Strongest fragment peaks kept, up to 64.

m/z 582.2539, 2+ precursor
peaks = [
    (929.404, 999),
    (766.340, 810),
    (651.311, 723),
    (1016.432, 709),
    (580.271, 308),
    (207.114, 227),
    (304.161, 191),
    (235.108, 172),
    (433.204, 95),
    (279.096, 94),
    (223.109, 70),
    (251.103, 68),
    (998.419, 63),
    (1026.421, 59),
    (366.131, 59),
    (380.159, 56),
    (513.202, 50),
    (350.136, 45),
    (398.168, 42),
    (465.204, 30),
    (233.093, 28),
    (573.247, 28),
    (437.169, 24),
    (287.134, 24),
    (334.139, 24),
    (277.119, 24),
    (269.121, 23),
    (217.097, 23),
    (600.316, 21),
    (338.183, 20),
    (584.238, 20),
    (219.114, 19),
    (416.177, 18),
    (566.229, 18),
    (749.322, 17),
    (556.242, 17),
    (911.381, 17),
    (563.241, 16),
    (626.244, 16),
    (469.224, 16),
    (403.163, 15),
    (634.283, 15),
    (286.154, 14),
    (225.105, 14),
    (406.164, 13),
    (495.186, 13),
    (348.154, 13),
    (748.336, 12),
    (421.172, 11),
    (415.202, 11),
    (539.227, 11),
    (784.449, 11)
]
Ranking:
  FSYDAFEER - 99%
Chemical formula: C53H70N12O18; Calculated mass: 1162.4931 Da; Mass error: +0.1 ppm; Backbone bonds with an ion: 7 of 8; Precursor neutral mass: 1162.493 Da
Annotation: a(2) at 207.114, b(2)-H2O at 217.097, internal AF at 219.114, internal SY-CO at 223.109, internal SY-H2O at 233.093, b(2) at 235.108, internal SY at 251.103, internal FE at 277.119, internal YD at 279.096, y(2)-H2O at 286.154, y(2)-NH3 at 287.134, y(2) at 304.161, internal DAF at 334.139, internal AFE at 348.154, internal YDA at 350.136, internal SYD at 366.131, b(3)-H2O at 380.159, b(3) at 398.168, internal FEE at 406.164, y(3)-NH3 at 416.177, y(3) at 433.204, internal SYDA at 437.169, y(7)++ at 465.204, b(4)-H2O at 495.186, b(4) at 513.202, a(5) at 556.242, y(4)-NH3 at 563.241, b(5)-H2O at 566.229, precursor-H2O++ at 573.247, y(4) at 580.271, b(5) at 584.238, y(5)-NH3 at 634.283, y(5) at 651.311, y(6)-H2O at 748.336, y(6)-NH3 at 749.322, y(6) at 766.340, y(7)-H2O at 911.381, y(7) at 929.404, y(8)-H2O at 998.419, y(8) at 1016.432

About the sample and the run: Species: Oncorhynchus mykiss. Enzymatic digestion was performed using trypsin. The data come from TripleTOF 5600.